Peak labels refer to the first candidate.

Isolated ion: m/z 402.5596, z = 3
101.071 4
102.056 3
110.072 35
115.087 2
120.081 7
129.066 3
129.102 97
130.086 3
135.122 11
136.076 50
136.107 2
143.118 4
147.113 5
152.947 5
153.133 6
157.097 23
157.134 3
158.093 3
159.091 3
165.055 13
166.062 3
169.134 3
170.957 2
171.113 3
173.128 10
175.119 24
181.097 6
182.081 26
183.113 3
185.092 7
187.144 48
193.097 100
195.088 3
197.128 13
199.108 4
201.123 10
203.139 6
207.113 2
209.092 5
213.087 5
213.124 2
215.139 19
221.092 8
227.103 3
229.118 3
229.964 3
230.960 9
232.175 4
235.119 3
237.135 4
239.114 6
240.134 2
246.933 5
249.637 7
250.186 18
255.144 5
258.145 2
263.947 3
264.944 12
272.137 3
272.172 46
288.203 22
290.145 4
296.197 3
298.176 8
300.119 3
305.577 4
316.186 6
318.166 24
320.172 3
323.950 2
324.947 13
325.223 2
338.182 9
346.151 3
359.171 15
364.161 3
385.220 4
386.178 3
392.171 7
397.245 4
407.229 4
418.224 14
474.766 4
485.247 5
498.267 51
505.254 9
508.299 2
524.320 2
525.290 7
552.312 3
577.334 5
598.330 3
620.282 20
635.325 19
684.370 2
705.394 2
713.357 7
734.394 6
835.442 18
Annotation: 175.119 [y1 +R] | 272.172 [y2 +P] | 498.267 [y4 +PE] | 249.637 [y4 2+] | 635.325 [y5 +H] | 318.166 [y5 2+] | 734.394 [y6 +V] | 835.442 [y7 +T] | 418.224 [y7 2+] | 474.766 [y8 2+ +I] | 525.290 [y9 2+ +T] | 157.097 [b2 +GV] | 258.145 [b3 +T] | 158.093 [y1-NH3] | 255.144 [y2-NH3] | 240.134 [b3-H2O] | 129.102 [a2] | 298.176 [internal TIT-H2O] | 316.186 [internal TIT] | 320.172 [internal TVH-H2O] | 338.182 [internal TVH] | 346.151 [internal HPE-H2O] | 364.161 [internal HPE] | 102.056 [imm(E)] | 110.072 [imm(H)]
Best hit: GVTITVHPEPR
Certainty: 0.99
Could also be: none in contention
PTMs: none
Calculated mass: 1204.6564 Da
Matched intensity: 40%
Bond coverage: 8 of 10
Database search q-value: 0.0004
Organism: Mus musculus
Cleavage: one end was not made by the enzyme
Order taken from the database: G1-V2, P8-E9

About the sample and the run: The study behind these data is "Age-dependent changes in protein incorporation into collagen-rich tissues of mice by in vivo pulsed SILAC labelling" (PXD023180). Origin (species): Mus musculus. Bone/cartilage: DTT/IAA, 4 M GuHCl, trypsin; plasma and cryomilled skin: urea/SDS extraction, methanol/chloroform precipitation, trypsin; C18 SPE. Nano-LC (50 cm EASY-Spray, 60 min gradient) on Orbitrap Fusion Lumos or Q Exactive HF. Recorded for this sample: treatment: pulsed SILAC heavy lysine diet. The digest was prepared with trypsin. The fragmentation method was HCD.